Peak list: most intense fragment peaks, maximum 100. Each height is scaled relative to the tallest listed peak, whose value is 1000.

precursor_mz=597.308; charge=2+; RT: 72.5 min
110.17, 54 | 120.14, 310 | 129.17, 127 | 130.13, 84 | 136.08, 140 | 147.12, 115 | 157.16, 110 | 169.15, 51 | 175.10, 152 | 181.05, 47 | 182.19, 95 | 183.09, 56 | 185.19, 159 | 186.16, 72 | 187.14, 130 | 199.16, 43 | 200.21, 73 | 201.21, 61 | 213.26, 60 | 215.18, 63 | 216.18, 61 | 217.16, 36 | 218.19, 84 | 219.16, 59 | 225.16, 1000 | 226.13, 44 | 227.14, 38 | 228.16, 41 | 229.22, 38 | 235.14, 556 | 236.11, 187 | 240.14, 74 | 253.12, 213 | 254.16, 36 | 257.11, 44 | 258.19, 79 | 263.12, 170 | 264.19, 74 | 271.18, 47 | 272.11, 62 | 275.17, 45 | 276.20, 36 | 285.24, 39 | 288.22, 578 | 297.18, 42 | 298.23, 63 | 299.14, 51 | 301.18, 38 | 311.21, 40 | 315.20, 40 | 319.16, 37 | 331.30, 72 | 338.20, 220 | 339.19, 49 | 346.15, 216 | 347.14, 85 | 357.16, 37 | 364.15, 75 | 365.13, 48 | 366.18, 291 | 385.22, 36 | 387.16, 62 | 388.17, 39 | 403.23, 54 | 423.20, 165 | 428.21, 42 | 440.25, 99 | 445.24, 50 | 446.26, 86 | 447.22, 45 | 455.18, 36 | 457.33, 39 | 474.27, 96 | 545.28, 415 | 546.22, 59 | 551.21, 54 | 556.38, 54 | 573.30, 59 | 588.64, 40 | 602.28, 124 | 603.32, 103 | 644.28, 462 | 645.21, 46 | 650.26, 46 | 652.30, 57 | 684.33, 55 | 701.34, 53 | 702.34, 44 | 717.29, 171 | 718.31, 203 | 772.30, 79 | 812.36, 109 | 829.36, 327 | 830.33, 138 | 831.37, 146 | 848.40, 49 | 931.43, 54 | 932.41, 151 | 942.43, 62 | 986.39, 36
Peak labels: y1 (147.12), y2 (218.19), y3 (331.30), y4 (446.26), y5 (545.28), y6 (602.28), y7 (717.29), y9 (931.43), b2 (263.12), b3 (364.15), y4-18 (428.21), y8-18 (812.36), b3-18 (346.15), a2 (235.14), immonium F (120.14), y5 iso1 (546.22)
Top hit: DFTLDGVDLAK
How sure: 0.99
Explained intensity: 24%; Cleavages seen: 9 of 10; Measured neutral mass: 1192.601 Da

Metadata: Sample organism: Salmonella phage SPN3US. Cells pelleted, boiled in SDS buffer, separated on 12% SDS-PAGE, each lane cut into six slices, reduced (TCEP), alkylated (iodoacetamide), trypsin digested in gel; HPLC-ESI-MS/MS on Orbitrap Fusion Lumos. Peptides were generated by digestion with trypsin. Instrument used: Orbitrap Fusion Lumos. Fragment masses are of low resolution, good to about 0.5 m/z.